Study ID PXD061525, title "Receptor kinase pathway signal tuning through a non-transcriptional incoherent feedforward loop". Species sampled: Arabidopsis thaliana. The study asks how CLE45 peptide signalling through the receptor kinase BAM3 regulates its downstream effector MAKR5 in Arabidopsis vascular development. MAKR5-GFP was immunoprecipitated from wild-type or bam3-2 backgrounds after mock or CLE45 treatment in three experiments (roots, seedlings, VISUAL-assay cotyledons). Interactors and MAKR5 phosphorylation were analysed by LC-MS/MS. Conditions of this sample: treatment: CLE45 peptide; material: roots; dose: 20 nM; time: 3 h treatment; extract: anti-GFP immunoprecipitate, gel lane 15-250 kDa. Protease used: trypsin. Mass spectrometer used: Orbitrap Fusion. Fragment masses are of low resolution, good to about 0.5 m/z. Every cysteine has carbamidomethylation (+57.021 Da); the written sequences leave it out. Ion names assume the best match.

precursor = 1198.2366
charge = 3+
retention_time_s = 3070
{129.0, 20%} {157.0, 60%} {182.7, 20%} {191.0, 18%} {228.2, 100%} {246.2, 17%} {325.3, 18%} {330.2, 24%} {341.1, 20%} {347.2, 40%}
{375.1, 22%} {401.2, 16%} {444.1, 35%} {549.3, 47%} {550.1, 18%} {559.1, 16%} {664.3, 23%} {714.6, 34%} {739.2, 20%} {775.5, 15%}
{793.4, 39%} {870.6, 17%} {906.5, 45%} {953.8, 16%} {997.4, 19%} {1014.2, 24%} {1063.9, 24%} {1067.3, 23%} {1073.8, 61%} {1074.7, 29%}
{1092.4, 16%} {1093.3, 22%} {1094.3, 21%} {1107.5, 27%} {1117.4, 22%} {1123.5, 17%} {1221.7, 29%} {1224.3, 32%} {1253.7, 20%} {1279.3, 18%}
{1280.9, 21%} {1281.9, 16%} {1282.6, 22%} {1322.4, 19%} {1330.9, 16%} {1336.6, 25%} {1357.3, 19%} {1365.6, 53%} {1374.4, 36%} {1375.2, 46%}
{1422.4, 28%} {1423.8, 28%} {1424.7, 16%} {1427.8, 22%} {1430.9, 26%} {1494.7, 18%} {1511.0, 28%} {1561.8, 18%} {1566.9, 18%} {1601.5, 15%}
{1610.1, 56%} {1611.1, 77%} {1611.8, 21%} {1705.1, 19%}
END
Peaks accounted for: 246.2 -> y2, 549.3 -> y5, 664.3 -> y6, 793.4 -> y7, 906.5 -> y8, 1092.4 -> y10, 1221.7 -> y11, 1336.6 -> y12, 1423.8 -> y13, 1494.7 -> y14, 1067.3 -> y20(2+), 1224.3 -> y23(2+), 1280.9 -> y24(2+), 1330.9 -> y25(2+), 1374.4 -> y26(2+), 1430.9 -> y27(2+), 1511.0 -> y28(2+), 1610.1 -> y30(2+), 1073.8 -> y30(3+), 157.0 -> b2, 228.2 -> b3, 375.1 -> b4, 1107.5 -> y21-H2O(2+), 1424.7 -> y13 iso1
Proposed sequence: GVAFPTCISVNNTVGHFSPLASDESVLEDGDMVK (prob. 99%)
Formula: C155H242N40O54S2
Intensity explained: 46%
Bond coverage: 20 of 33
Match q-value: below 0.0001
Protein: ERBB-3 BINDING PROTEIN 1 (EBP1, Q96327)
Position in protein: 76-109